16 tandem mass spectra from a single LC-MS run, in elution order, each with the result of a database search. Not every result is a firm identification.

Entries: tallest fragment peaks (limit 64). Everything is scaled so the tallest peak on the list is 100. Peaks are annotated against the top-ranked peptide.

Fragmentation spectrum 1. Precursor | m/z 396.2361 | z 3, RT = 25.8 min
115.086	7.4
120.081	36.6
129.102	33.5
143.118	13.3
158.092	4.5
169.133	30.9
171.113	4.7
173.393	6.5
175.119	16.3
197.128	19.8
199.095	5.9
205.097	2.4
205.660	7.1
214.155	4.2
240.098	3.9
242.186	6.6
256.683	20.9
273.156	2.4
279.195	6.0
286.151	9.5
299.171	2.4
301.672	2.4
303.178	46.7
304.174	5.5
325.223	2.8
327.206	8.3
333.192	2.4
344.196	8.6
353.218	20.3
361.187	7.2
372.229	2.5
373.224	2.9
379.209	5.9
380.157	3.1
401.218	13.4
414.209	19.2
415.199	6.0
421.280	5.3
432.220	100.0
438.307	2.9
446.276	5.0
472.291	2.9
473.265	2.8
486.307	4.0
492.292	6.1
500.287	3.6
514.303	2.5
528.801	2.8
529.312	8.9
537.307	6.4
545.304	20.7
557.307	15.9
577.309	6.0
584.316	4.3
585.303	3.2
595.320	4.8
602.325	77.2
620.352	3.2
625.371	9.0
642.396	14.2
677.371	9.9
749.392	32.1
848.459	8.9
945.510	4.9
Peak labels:
* 120.081 = Imm-F
* 158.092 = y1-NH3
* 169.133 = internal PV-CO
* 175.119 = y1
* 197.128 = internal PV
* 205.097 = internal FG
* 242.186 = b2
* 273.156 = y4++
* 286.151 = y2-NH3
* 303.178 = y2
* 325.223 = internal KPV
* 344.196 = internal PVF
* 401.218 = internal PVFG
* 414.209 = y3-H2O
* 421.280 = b4-NH3
* 432.220 = y3
* 438.307 = b4
* 472.291 = internal KPVF
* 473.265 = y8++
* 514.303 = internal PVFGI
* 537.307 = y9++
* 545.304 = y4
* 584.316 = y5-H2O
* 585.303 = y5-NH3
* 602.325 = y5
* 625.371 = b6-NH3
* 642.396 = b6
* 749.392 = y6
* 848.459 = y7
* 945.510 = y8
First choice: LKPVFGIEQR
Estimated probability: 99%
Monoisotopic mass: 1185.6870 Da
Protein's organism: Ferrimicrobium acidiphilum
Measured neutral mass: 1185.686 Da
Looks chimeric with: LGQLGFR, charge 2, m/z 395.73; its peaks: b2 171.113, b3 299.171, y3 379.209, y4 492.292, y5 620.352, y6 677.371

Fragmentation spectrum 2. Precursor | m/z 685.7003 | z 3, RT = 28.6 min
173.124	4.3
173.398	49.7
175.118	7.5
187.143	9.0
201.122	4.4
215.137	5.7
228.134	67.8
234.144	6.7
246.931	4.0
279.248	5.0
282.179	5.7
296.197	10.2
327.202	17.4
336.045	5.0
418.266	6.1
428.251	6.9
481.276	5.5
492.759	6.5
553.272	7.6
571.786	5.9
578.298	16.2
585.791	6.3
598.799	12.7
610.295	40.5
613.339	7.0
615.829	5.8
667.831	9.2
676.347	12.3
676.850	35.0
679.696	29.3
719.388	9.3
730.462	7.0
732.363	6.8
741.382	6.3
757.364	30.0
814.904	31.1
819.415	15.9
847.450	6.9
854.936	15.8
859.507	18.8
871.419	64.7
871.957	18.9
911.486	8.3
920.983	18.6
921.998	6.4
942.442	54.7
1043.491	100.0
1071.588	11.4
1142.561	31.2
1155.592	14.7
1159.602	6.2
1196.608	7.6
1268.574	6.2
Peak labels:
* 201.122 = y4-NH3++
* 234.144 = y2
* 418.266 = y4
* 492.759 = y9++
* 598.799 = y11++
* 679.696 = parent-H2O+++
* 719.388 = y7
* 730.462 = b6
* 819.415 = b14++
* 847.450 = y8
* 854.936 = b15++
* 859.507 = b7
* 911.486 = b16++
* 1071.588 = b9
First choice: RLTVIFEPDHQTAEALSK
Estimated probability: 90%
Monoisotopic mass: 2054.0797 Da
Protein's organism: Ferrimicrobium acidiphilum
Measured neutral mass: 2054.079 Da

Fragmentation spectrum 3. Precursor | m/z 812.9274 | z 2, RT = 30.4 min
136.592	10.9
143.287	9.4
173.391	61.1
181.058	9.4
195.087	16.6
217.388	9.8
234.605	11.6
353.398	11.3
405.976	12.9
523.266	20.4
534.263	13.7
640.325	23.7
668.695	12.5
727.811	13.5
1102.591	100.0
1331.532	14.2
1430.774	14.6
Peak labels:
* 195.087 = b2
* 523.266 = b5
* 534.263 = y4
* 1102.591 = y10
* 1430.774 = y13
First choice: GHTQVPSASLIPFDR
Estimated probability: 60%
Measured neutral mass: 1623.840 Da

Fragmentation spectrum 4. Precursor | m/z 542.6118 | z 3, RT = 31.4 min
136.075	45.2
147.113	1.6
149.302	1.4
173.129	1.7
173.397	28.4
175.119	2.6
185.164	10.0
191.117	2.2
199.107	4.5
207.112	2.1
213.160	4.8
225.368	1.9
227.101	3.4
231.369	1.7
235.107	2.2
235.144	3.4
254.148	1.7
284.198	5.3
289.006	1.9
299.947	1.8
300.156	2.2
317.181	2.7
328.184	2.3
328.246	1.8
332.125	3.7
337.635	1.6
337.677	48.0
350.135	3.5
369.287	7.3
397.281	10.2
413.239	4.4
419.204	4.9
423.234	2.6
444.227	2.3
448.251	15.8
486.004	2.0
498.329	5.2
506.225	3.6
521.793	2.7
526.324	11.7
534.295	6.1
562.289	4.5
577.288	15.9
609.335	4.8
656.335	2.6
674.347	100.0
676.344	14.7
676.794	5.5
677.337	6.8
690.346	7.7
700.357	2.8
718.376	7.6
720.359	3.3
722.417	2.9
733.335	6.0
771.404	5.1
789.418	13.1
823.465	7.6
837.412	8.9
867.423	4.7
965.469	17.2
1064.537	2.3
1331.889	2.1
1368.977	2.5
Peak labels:
* 136.075 = Imm-Y
* 175.119 = y1
* 185.164 = a2
* 199.107 = internal PE-CO
* 207.112 = internal SF-CO
* 213.160 = b2
* 227.101 = internal PE
* 235.107 = internal SF
* 328.184 = b3
* 332.125 = internal DSF-H2O
* 337.677 = y6++
* 350.135 = internal DSF
* 419.204 = y7++
* 448.251 = y4
* 534.295 = a5
* 562.289 = b5
* 577.288 = y5
* 656.335 = y6-H2O
* 674.347 = y6
* 718.376 = b7
* 771.404 = b8-H2O
* 789.418 = b8
* 837.412 = y7
* 965.469 = y9
* 1064.537 = y10
First choice: IVDSFVGAYPESSVR
Estimated probability: 99%
Monoisotopic mass: 1624.8097 Da
Protein's organism: Ferrimicrobium acidiphilum
Measured neutral mass: 1624.814 Da

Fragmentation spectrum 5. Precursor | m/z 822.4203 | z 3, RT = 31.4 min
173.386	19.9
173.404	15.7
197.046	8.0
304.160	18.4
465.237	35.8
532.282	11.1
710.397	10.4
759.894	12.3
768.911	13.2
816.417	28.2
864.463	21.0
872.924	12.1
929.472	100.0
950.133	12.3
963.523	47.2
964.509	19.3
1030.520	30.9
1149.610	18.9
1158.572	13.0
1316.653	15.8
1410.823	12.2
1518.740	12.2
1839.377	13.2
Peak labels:
* 304.160 = y2
* 465.237 = y8++
* 532.282 = y4
* 759.894 = b14-H2O++
* 816.417 = parent-H2O+++
* 864.463 = b8
* 872.924 = b16-NH3++
* 929.472 = y8
* 963.523 = b9
* 1030.520 = y9
* 1149.610 = b10
* 1158.572 = y10
* 1316.653 = y12
* 1518.740 = b14-H2O
First choice: VTDLHQGIVWGTQTPQTAIDER
Estimated probability: 90%
Monoisotopic mass: 2464.2347 Da
Protein's organism: Ferrimicrobium acidiphilum
Measured neutral mass: 2464.239 Da

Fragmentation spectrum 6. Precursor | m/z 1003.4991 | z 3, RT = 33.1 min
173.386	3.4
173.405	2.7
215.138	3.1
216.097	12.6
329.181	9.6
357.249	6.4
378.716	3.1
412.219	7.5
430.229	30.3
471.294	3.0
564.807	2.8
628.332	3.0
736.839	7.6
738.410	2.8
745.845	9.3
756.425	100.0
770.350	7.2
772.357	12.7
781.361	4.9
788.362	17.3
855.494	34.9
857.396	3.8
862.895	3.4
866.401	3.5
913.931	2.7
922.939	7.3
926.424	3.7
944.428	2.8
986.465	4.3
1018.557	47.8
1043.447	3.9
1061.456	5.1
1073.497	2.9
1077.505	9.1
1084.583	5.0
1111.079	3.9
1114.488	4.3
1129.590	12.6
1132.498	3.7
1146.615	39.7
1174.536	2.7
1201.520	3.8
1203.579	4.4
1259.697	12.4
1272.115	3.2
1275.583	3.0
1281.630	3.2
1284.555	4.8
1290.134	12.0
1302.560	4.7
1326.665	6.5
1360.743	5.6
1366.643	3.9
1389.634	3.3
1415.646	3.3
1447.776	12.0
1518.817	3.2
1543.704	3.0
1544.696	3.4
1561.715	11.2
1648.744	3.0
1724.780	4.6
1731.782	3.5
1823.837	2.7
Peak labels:
* 215.138 = internal LT
* 216.097 = b2
* 329.181 = b3
* 357.249 = y3
* 378.716 = y7++
* 412.219 = b4-H2O
* 430.229 = b4
* 471.294 = y4
* 564.807 = y10-H2O++
* 628.332 = b6
* 738.410 = y7-H2O
* 756.425 = y7
* 770.350 = b7-H2O
* 788.362 = b7
* 855.494 = y8
* 986.465 = b9
* 1018.557 = y9
* 1073.497 = b10
* 1111.079 = y21++
* 1129.590 = y10-NH3
* 1146.615 = y10
* 1174.536 = b11
* 1259.697 = y11
* 1275.583 = b12
* 1281.630 = y24-NH3++
* 1290.134 = y24++
* 1360.743 = y12
* 1389.634 = b13
* 1447.776 = y13
* 1518.817 = y14
* 1543.704 = b15-H2O
* 1544.696 = b15-NH3
* 1561.715 = b15
* 1648.744 = b16
* 1731.782 = b17-H2O
First choice: SQLTPTC(cam)PTSTTNTASTLQYVPSTNPLK
Estimated probability: 99%
Monoisotopic mass: 3007.4808 Da
Protein's organism: Ferrimicrobium acidiphilum
Measured neutral mass: 3007.475 Da

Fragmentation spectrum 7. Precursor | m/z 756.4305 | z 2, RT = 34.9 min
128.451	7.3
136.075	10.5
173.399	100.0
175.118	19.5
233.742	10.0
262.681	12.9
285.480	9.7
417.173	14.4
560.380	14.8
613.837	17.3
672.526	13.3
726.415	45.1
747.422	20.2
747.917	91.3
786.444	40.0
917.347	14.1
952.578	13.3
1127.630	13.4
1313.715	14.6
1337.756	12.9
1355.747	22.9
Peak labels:
* 175.118 = y1
* 726.415 = b6
* 747.422 = parent-H2O++
* 747.917 = parent-NH3++
* 786.444 = y7
* 952.578 = b8
* 1127.630 = y10
* 1355.747 = y12
First choice: RVEIIDLLAQGER
Estimated probability: 90%
Monoisotopic mass: 1510.8467 Da
Protein's organism: Ferrimicrobium acidiphilum
Measured neutral mass: 1510.846 Da

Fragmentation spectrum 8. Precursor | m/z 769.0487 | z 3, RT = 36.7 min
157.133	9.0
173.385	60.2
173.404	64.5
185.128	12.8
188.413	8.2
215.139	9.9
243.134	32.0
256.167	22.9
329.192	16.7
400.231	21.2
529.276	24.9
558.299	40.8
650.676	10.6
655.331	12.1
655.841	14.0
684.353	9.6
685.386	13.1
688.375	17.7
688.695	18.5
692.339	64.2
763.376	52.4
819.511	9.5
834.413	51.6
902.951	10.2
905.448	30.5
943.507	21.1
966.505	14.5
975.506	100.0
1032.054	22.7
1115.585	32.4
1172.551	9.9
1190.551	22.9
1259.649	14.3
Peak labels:
* 157.133 = a2
* 185.128 = b2
* 256.167 = b3
* 329.192 = y3
* 400.231 = y4
* 529.276 = y5
* 558.299 = y11++
* 692.339 = y6
* 763.376 = y7
* 834.413 = y8
* 905.448 = y9
* 1115.585 = y11
* 1172.551 = b13-H2O
* 1190.551 = b13
* 1259.649 = y13
First choice: AIAVGADAVM(ox)MGSPLAAAYEAPGR
Estimated probability: 50%
Alternative assignments: AIAVGADAVMM(ox)GSPLAAAYEAPGR (40%)
Too few site-determining ions to place the modification firmly.
Protein's organism: Ferrimicrobium acidiphilum
Measured neutral mass: 2304.124 Da

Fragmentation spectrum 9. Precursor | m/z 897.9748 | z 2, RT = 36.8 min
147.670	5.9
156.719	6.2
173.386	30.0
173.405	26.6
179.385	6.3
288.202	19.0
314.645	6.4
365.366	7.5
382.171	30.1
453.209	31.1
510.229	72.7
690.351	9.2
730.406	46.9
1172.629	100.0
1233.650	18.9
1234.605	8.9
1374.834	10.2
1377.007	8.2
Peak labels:
* 382.171 = b5
* 453.209 = b6
* 510.229 = b7
* 730.406 = y7
* 1172.629 = y11
First choice: (pyro)-QAAAGAGIPMTIPATTVNK
Estimated probability: 90%
Monoisotopic mass: 1793.9346 Da
Protein's organism: Ferrimicrobium acidiphilum
Measured neutral mass: 1793.935 Da

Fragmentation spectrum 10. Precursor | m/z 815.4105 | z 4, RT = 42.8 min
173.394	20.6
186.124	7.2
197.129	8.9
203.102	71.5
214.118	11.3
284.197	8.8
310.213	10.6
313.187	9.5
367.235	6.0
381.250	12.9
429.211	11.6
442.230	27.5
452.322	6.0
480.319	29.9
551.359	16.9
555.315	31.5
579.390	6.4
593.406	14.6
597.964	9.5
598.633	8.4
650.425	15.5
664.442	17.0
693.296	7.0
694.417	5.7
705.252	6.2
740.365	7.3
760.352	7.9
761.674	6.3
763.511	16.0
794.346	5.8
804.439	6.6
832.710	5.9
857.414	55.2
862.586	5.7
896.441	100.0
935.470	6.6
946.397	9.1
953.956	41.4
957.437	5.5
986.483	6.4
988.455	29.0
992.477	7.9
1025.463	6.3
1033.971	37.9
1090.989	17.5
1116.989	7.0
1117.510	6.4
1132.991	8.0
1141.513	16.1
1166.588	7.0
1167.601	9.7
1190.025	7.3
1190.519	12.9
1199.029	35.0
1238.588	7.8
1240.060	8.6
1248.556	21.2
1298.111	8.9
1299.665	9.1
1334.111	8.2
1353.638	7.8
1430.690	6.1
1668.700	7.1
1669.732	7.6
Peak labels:
* 197.129 = internal PV
* 284.197 = b3
* 310.213 = internal IPV
* 367.235 = internal GIPV
* 381.250 = b4
* 429.211 = y8++
* 452.322 = a5
* 480.319 = b5
* 579.390 = internal PVIAVV
* 593.406 = b6
* 597.964 = y16+++
* 664.442 = b7
* 760.352 = y7
* 763.511 = b8
* 832.710 = y22+++
* 857.414 = y8
* 862.586 = b9
* 896.441 = y16++
* 953.956 = y17++
* 988.455 = y9
* 992.477 = y27+++
* 1025.463 = y18-NH3++
* 1033.971 = y18++
* 1090.989 = y19++
* 1132.991 = y20-NH3++
* 1141.513 = y20++
* 1190.025 = y21-H2O++
* 1190.519 = y21-NH3++
* 1199.029 = y21++
* 1238.588 = y11
* 1240.060 = y22-NH3++
* 1248.556 = y22++
* 1298.111 = y23++
* 1353.638 = y12
* 1430.690 = y26-H2O++
First choice: LGIPVIAVVDTNC(cam)DPELVDHIMPGNDDAIR
Estimated probability: 99%
Monoisotopic mass: 3257.6060 Da
Protein's organism: Ferrimicrobium acidiphilum
Measured neutral mass: 3257.613 Da

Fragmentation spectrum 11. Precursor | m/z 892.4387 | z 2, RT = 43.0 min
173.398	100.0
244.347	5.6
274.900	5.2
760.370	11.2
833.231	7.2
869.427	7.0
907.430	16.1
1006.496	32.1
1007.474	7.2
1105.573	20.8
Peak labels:
* 760.370 = y7
* 907.430 = y8
* 1006.496 = y9
* 1105.573 = y10
First choice: GVFDM(ox)LVVFDDANAVR
Estimated probability: 90%
Monoisotopic mass: 1782.8611 Da
Protein's organism: Ferrimicrobium acidiphilum
Measured neutral mass: 1782.863 Da

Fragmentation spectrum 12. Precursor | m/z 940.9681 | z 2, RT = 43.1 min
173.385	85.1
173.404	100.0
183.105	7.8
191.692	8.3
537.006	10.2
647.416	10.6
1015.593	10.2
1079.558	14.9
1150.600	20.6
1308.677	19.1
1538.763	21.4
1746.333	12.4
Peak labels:
* 1079.558 = y9
* 1150.600 = y10
* 1308.677 = y12
* 1538.763 = y14
First choice: DAGVTESAATTIDM(ox)LLTR
Estimated probability: 60%
Measured neutral mass: 1879.922 Da

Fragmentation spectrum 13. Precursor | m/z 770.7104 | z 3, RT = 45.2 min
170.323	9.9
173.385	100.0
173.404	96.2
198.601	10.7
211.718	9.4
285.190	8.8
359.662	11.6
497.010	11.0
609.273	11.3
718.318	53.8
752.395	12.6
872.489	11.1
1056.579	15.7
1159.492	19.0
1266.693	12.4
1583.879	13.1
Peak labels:
* 359.662 = y6++
* 718.318 = y6
* 1159.492 = y9
* 1266.693 = b13
First choice: AAGLPIVMGLEVDYYPEAMDR
Estimated probability: 60%
Measured neutral mass: 2309.109 Da

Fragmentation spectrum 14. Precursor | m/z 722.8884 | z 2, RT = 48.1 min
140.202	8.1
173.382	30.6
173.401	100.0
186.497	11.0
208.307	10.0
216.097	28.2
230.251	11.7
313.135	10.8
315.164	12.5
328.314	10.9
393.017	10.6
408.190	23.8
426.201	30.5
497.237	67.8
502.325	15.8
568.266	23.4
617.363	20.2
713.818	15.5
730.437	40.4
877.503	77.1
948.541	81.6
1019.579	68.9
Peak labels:
* 216.097 = internal SQ
* 315.164 = internal VSQ
* 408.190 = b4-H2O
* 426.201 = b4
* 497.237 = b5
* 502.325 = y4
* 730.437 = y6
* 877.503 = y7
* 948.541 = y8
* 1019.579 = y9
First choice: (pyro)-QVSQAAFLDLLEK
Estimated probability: 90%
Monoisotopic mass: 1443.7609 Da
Protein's organism: Ferrimicrobium acidiphilum
Measured neutral mass: 1443.762 Da

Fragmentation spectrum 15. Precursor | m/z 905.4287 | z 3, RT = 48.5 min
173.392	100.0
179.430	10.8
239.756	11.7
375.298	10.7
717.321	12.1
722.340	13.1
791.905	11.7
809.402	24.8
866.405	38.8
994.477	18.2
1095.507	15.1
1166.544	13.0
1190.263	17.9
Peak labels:
* 717.321 = b8
* 722.340 = y6
* 866.405 = y8
* 1095.507 = y10
* 1166.544 = y11
First choice: ADSGMIAALTVLEEM(ox)ATQGSSLSEMR
Estimated probability: 55%
Measured neutral mass: 2713.264 Da

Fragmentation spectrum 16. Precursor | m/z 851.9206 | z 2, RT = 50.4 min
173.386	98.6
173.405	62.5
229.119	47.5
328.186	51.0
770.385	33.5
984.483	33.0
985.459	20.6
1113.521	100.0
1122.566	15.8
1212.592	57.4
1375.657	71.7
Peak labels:
* 229.119 = b2
* 328.186 = b3
* 770.385 = y6
* 984.483 = y8
* 1113.521 = y9
* 1212.592 = y10
* 1375.657 = y11
First choice: DLVYVEDVVDAFYR
Estimated probability: 90%
Monoisotopic mass: 1701.8250 Da
Protein's organism: Ferrimicrobium acidiphilum
Measured neutral mass: 1701.827 Da

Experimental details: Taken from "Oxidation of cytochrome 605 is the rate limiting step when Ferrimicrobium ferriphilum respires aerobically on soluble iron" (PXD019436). The biological material was derived from Ferrimicrobium acidiphilum DSM 19497. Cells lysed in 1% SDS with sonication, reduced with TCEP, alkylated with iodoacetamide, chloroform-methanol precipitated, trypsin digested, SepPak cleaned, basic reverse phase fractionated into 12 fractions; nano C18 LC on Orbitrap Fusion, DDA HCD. Digestion was done with trypsin. For these measurements the instrument was Orbitrap Fusion and fragmentation was done by HCD.